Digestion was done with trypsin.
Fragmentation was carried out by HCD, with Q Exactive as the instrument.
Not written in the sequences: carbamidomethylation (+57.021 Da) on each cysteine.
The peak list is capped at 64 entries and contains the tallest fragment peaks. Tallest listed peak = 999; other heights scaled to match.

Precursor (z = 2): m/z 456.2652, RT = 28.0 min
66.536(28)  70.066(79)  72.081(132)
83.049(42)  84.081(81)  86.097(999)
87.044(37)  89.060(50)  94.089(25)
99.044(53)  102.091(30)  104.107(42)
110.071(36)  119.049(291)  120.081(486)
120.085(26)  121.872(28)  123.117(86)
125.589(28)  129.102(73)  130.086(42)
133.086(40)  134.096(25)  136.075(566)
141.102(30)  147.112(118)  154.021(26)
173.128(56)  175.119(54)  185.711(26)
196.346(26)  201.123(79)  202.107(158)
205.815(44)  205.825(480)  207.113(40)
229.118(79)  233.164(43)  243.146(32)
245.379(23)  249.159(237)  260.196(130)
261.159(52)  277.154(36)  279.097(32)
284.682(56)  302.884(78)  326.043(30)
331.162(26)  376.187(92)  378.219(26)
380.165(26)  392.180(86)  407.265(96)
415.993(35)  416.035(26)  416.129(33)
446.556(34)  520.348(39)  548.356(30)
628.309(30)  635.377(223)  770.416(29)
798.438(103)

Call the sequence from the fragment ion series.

The precursor, m/z 456.2652 with charge state 2+, has neutral mass 910.516 Da.

y series, C-terminal end first, starting from the mass of water plus a proton (19.018):
y1 147.112: +128.094 = K
y2 260.196: +113.084 = L/I
y3 407.265: +147.069 = F
y4 520.348: +113.083 = L/I
y5 635.377: +115.029 = maybe D
y6 798.438: +163.061 = Y
Difference between MH+ and the last y ion: 113.09 = L/I

b series, N-terminal residue first, counted from a proton (1.007):
b2 277.154: +276.147 = tentatively L/I + Y, order unknown
b3 392.180: +115.026 = maybe D

Result: LY(115.026 Da)LFLK, incomplete where a mass is shown. L is written for L/I.

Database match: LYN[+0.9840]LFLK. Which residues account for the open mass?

N[+0.9840] weighs 115.027, for the gap of 115.026.
Peptide mass: 910.516 Da (calculated).

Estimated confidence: 99%
Fragment ions:
| m/z | ion |
|---|---|
| 86.097 | Imm-L/I |
| 136.075 | Imm-Y |
| 120.081 | Imm-F |
| 249.159 | a2 |
| 635.377 | y5 |
| 260.196 | y2 |
| 147.112 | y1 |
| 798.438 | y6 |
| 407.265 | y3 |
| 376.187 | N[+0.9840]LF internal |
| 392.180 | b3 |
| 84.081 | Imm-K-NH3 |
| 201.123 | N[+0.9840]L-CO internal |
| 229.118 | N[+0.9840]L internal |
| 129.102 | y1-H2O |
| 261.159 | LF internal |
| 233.164 | LF-CO internal |
| 130.086 | y1-NH3 |
| 520.348 | y4 |
| 277.154 | b2 |
| 279.097 | YN[+0.9840] internal |